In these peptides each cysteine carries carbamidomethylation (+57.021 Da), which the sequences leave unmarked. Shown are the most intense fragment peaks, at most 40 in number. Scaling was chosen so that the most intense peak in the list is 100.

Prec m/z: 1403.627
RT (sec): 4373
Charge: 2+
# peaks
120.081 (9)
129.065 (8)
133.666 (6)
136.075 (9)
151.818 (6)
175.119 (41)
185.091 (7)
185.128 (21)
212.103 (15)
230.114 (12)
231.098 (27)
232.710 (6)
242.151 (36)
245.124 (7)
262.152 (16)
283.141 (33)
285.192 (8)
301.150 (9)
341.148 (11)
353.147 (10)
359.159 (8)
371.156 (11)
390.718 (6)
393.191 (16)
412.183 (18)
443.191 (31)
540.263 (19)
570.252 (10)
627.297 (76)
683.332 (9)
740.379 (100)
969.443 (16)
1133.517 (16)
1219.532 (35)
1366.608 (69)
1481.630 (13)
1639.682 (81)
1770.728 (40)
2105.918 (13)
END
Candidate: IAGATEGTTSFMGTDFSYNDISFMSR
Match confidence: 99%
Other candidates: none
Modifications: none; Chemical formula: C121H180N30O43S2; Bond coverage: 15 of 25; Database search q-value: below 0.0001; Order not shown by the fragments: I1-A2, A4-T8, T9-F11, G13-T14, S17-Y18, N19-D20
Peak annotations: 120.081 Imm-F, 129.065 int. AG, 136.075 Imm-Y, 175.119 y1, 185.128 b2, 212.103 int. GAT-H2O, 230.114 int. GAT, 231.098 int. TE, 242.151 b3, 245.124 y2-NH3, 262.152 y2, 301.150 int. AGAT, 359.159 int. GATE, 393.191 y3, 540.263 y4, 627.297 y5, 683.332 b8-H2O, 740.379 y6, 969.443 y8, 1219.532 y10, 1366.608 y11, 1481.630 y12, 1639.682 y14, 1770.728 y15, 2105.918 y18

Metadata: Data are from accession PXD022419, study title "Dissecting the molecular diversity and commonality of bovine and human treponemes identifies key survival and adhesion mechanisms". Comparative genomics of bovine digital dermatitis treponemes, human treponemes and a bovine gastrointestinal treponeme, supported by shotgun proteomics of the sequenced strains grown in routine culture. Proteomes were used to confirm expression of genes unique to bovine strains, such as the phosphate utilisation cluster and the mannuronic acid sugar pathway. The sample: material: cell pellet. The digesting enzyme was trypsin. For these measurements the instrument was Q Exactive.